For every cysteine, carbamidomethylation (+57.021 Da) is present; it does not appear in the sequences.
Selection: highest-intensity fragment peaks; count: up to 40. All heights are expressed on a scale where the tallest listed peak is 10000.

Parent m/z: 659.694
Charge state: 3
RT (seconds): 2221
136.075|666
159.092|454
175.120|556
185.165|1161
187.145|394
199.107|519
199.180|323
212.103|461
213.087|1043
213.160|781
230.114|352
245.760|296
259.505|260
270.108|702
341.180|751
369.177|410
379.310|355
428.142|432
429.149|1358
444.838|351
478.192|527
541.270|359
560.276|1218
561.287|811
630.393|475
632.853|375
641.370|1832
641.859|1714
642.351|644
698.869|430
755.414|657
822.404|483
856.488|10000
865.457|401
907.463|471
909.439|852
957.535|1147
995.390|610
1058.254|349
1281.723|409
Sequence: VGPDVLDPNLTPEVVKER
Posterior probability: 99%
Elemental formula: C87H145N23O29
Theoretical neutral mass: 1976.0579 Da
Cleavages seen: 9 of 17
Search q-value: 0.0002
Observed mass: 1976.060 Da
Identified fragments: 175.120: y1 | 185.165: int(VL-CO) | 199.107: int(TP) | 212.103: int(PN) | 213.087: int(PD) | 213.160: int(VL) | 270.108: int(GPD) | 341.180: a4 | 369.177: b4 | 630.393: y5 | 632.853: y11-NH3++ | 641.370: y11++ | 698.869: y12++ | 755.414: y13++ | 856.488: y7 | 907.463: b9 | 957.535: y8 | 1281.723: y11

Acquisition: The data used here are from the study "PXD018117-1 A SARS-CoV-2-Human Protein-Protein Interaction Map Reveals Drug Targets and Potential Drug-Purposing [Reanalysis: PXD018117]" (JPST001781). enzyme=trypsin. Tandem mass spectra were obtained on Q Exactive Plus.